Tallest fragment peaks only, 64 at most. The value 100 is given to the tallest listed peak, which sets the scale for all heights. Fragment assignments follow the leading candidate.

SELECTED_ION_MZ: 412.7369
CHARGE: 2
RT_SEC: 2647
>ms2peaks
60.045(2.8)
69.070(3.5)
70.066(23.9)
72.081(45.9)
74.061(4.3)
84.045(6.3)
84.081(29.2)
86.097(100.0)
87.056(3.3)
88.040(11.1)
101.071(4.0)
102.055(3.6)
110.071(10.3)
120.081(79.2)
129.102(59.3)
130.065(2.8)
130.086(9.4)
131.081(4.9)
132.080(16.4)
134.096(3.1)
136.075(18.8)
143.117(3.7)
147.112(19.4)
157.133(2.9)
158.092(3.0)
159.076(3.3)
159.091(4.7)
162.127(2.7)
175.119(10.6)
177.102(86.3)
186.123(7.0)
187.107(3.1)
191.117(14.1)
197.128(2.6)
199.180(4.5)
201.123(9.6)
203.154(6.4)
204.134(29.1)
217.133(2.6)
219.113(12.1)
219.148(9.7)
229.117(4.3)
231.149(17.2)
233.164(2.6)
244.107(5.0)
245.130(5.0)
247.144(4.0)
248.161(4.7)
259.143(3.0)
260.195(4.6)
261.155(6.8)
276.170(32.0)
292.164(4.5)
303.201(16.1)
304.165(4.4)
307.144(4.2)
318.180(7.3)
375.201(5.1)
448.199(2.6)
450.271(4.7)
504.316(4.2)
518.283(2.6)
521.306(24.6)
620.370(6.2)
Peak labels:
m/z 147.112: y1
m/z 204.134: y2
m/z 303.201: y3
m/z 450.271: y4
m/z 521.306: y5
m/z 261.155: y5^2+
m/z 620.370: y6
m/z 304.165: b2
m/z 375.201: b3
m/z 129.102: y1-H2O
m/z 130.086: y1-NH3
m/z 186.123: y2-H2O
m/z 187.107: y2-NH3
m/z 177.102: a1
m/z 276.170: a2
m/z 191.117: int AF-CO
m/z 219.113: int AF
m/z 219.148: int FV-CO
m/z 247.144: int FV
m/z 318.180: int VAF
m/z 72.081: immonium V
m/z 84.081: immonium K-NH3
m/z 120.081: immonium F
ID: (+57.02)-FVAFVGK
Confidence: good
Next best: -
Elemental formula: C41H61N9O9 | Theoretical neutral mass: 823.4592 Da | Error: +0.0 ppm | Cleavages seen: 6 of 6 | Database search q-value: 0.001 | Observed mass: 823.459 Da | Residues whose order the peaks leave open: none

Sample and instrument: The biological material was derived from Phaeodactylum tricornutum. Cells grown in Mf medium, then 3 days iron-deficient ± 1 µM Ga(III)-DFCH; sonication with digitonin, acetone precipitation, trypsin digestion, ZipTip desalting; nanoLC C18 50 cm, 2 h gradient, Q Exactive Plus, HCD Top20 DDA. Sample details: material: cells. Cleaved with trypsin. What were the spectra measured on? Q Exactive Plus.